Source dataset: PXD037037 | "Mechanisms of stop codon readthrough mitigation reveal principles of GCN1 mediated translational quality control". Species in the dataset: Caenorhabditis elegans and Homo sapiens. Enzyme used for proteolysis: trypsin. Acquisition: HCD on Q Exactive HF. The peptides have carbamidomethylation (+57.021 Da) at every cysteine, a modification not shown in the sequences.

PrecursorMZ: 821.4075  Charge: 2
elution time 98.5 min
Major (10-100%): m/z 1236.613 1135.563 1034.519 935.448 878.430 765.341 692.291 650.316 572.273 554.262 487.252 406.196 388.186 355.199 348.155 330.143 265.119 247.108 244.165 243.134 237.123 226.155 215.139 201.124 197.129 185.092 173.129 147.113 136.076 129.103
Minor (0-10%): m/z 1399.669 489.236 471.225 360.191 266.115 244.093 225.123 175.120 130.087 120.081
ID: EIYTTVGIDYNEPK
P(correct): 99%
Molecular formula: C74H112N16O26 | Calculated monoisotopic mass: 1640.7934 Da | Explained intensity: 83% | Bonds covered: 11 of 13 | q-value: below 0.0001 | Source protein: Propionyl-CoA carboxylase alpha chain, mitochondrial (pcca-1, Q19842) | Precursor neutral mass: 1640.800 Da
Peak identities:
147.113: y1
244.165: y2
487.252: y4
650.316: y5
765.341: y6
878.430: y7
935.448: y8
1034.519: y9
1135.563: y10
1236.613: y11
1399.669: y12
243.134: b2
406.196: b3
129.103: y1-18
130.087: y1-17
226.155: y2-18
355.199: y3-18
225.123: b2-18
388.186: b3-18
489.236: b4-18
215.139: a2
173.129: int. TV-28
201.124: int. TV
237.123: int. YT-28
244.093: int. NE
247.108: int. YT-18
265.119: int. YT
136.076: imm(Y)